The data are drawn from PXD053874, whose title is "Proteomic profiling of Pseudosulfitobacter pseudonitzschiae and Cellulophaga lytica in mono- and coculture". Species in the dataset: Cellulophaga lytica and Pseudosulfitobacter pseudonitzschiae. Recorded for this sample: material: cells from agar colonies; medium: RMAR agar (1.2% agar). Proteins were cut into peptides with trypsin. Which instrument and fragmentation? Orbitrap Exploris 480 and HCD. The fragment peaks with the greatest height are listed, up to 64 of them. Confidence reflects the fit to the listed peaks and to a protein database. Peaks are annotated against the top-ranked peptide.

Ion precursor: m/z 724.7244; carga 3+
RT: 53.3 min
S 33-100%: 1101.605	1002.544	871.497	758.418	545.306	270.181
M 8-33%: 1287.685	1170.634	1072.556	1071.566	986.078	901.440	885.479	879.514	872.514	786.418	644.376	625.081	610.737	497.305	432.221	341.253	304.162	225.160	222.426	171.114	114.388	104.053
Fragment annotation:
104.053  imm. M
171.114  b2
270.181  b3
304.162  y2
432.221  y3
497.305  b6
545.306  y4
644.376  y5
758.418  y6
786.418  b9
871.497  y7
885.479  b10
1002.544  y8
1071.566  b12
1101.605  y9
1170.634  b13
1287.685  y11
Match: VAVVGATGMVGEVMLNVLQER, 99%
Modified residues: none
Elemental formula: C93H162N26O29S2
Error: +3.3 ppm
Matched intensity: 82%
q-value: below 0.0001